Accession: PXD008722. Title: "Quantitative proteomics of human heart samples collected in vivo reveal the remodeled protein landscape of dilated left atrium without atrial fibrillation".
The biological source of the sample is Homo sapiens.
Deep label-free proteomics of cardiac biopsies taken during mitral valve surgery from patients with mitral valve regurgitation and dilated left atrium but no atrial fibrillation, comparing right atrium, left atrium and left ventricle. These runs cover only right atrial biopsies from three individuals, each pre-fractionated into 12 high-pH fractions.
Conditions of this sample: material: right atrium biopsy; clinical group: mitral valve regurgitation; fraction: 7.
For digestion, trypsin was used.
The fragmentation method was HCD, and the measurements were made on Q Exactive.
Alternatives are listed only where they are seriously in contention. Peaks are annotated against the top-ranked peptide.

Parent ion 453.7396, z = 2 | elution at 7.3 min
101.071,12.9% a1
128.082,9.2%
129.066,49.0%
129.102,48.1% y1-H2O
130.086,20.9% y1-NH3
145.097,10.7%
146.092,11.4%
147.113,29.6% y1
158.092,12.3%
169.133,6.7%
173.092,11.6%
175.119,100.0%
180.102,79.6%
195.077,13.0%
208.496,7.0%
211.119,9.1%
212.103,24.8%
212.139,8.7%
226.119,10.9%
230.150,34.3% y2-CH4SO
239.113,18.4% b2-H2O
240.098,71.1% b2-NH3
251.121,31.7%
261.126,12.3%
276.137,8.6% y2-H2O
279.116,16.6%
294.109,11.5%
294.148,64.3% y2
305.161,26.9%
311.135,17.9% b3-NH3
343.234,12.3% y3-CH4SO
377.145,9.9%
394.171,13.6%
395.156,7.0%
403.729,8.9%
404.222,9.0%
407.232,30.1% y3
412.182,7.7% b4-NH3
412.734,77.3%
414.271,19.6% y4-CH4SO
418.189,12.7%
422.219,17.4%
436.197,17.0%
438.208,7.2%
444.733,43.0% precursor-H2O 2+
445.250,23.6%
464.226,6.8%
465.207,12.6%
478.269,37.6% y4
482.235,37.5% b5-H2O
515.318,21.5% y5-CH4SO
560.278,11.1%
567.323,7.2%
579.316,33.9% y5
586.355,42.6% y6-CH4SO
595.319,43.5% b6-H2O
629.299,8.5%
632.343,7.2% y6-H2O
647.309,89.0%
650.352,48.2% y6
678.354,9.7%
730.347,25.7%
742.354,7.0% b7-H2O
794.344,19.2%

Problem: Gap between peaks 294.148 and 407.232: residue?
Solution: The peaks are 113.084 apart, matching leucine or isoleucine (L/I) with residue mass 113.084.

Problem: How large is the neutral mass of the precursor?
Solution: 905.465 Da, calculated as (m/z − 1.00728) × 2.

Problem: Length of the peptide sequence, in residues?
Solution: Length: 8 residues.

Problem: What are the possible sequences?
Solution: QQATAIM[Oxidation]K
Probability correct: 99%
Apparently also in the isolation window: LM[Oxidation]SDNGVR (2+), giving y1 175.119, b2 261.126, y4 445.250, y5 560.278, y6 647.309, y7 794.344